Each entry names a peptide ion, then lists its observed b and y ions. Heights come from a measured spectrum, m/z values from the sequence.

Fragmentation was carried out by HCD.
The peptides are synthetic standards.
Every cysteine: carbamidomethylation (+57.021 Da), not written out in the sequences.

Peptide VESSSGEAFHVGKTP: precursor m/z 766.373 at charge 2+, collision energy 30
116.071 32 y1
217.118 44 y2
229.118 100 b2
316.150 23 b3
402.235 18 y4
501.303 6 y5
638.362 15 y6
652.318 19 y13++
658.318 12 b13++
708.841 79 b14++
716.839 10 y14++
856.468 9 y8
985.510 7 y9
1031.443 19 b10
1042.532 19 y10
1129.564 13 y11
1130.511 24 b11
1216.596 18 y12
1303.628 30 y13
1315.628 11 b13

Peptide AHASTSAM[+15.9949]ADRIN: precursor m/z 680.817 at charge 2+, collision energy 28
133.061 1 y1
209.103 100 b2
246.145 1 y2
280.140 49 b3
367.172 12 b4
402.246 7 y3
468.220 6 b5
517.273 3 y4
555.252 4 b6
558.249 12 b11++
576.769 2 y11++
588.310 6 y5
614.791 29 b12++
626.289 4 b7
645.299 29 y12++
735.345 5 y6
773.325 3 b8
806.383 7 y7
844.362 2 b9
893.415 14 y8
959.389 3 b10
994.462 11 y9
1081.494 31 y10
1152.531 55 y11

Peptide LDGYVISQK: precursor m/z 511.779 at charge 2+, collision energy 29
147.113 13 y1
229.118 42 b2
275.171 7 y2
286.140 21 b3
362.203 42 y3
449.203 5 b4
475.287 40 y4
548.271 5 b5
574.356 55 y5
661.356 1 b6
737.419 13 y6
794.441 100 y7
876.446 3 b8
909.468 81 y8

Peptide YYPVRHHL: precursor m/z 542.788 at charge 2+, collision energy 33
269.161 9 y2
327.134 7 b2
379.725 50 y6++
406.220 2 y3
461.256 9 y7++
477.241 2 b7++
562.321 4 y4
661.389 5 y5
679.356 3 b5
758.442 100 y6
816.415 8 b6
921.505 4 y7
953.474 2 b7

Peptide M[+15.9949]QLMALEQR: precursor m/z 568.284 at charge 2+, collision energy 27
175.119 7 y1
276.101 59 b2
303.178 21 y2
374.195 1 y6++
389.185 55 b3
432.220 19 y3
520.226 9 b4
545.304 29 y4
591.263 5 b5
616.341 61 y5
704.347 3 b6
747.382 100 y6
833.390 2 b7
860.466 81 y7
988.524 8 y8

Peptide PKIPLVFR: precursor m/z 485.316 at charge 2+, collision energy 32
175.119 6 y1
226.155 35 b2
316.200 4 y5++
322.187 1 y2
339.239 32 b3
421.256 2 y3
534.340 2 y4
631.393 100 y5
744.477 31 y6
872.572 8 y7

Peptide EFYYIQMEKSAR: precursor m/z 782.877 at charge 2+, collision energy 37
175.119 33 y1
246.156 7 y2
277.118 100 b2
333.188 16 y3
425.216 6 y7++
440.182 33 b3
461.283 38 y4
481.758 5 y8++
563.290 8 y9++
590.326 25 y5
603.245 5 b4
644.821 3 y10++
718.356 2 y11++
721.366 61 y6
849.425 89 y7
962.509 82 y8
1125.572 63 y9
1288.635 27 y10

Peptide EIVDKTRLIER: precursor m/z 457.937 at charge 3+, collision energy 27
175.119 4 y1
243.134 5 b2
343.719 1 y5++
394.243 8 y6++
417.246 1 y3
458.290 33 y7++
515.804 53 y8++
530.330 2 y4
565.338 100 y9++
621.880 6 y10++
955.557 1 b8

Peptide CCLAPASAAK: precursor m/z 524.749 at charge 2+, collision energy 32
147.113 19 y1
218.150 14 y2
272.658 5 y6++
289.187 6 y3
308.177 2 y7++
321.069 58 b2
376.219 12 y4
434.153 39 b3
444.734 5 y9++
447.256 5 y5
505.190 14 b4
544.309 100 y6
615.346 71 y7
728.430 71 y8
888.461 11 y9

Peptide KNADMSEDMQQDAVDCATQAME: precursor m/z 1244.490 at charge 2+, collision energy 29
148.060 36 y1
279.101 55 y2
314.182 8 b3
350.138 13 y3
429.209 32 b4
478.197 30 y4
560.250 39 b5
579.244 39 y5
697.272 16 b12++
732.790 21 b13++
776.324 52 b7
782.324 19 b14++
810.312 13 y7
839.838 13 b15++
891.351 49 b8
919.853 10 b16++
925.339 12 y8
1005.896 16 b18++
1022.392 48 b9
1069.925 23 b19++
1105.443 100 b20++
1150.450 65 b10
1278.509 31 b11
1393.536 20 b12
1464.573 17 b13
1563.641 17 b14

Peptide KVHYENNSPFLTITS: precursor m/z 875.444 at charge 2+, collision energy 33
207.098 78 y2
228.171 7 b2
320.182 6 y3
365.230 39 b3
443.214 8 b7++
486.730 57 b8++
528.293 29 b4
535.257 78 b9++
608.791 100 b10++
657.336 26 b5
665.333 47 b11++
715.857 43 b12++
771.378 11 b6
772.399 7 b13++
885.421 32 b7
972.453 100 b8
1069.506 7 b9
1216.575 53 b10
1329.659 31 b11
1430.706 16 b12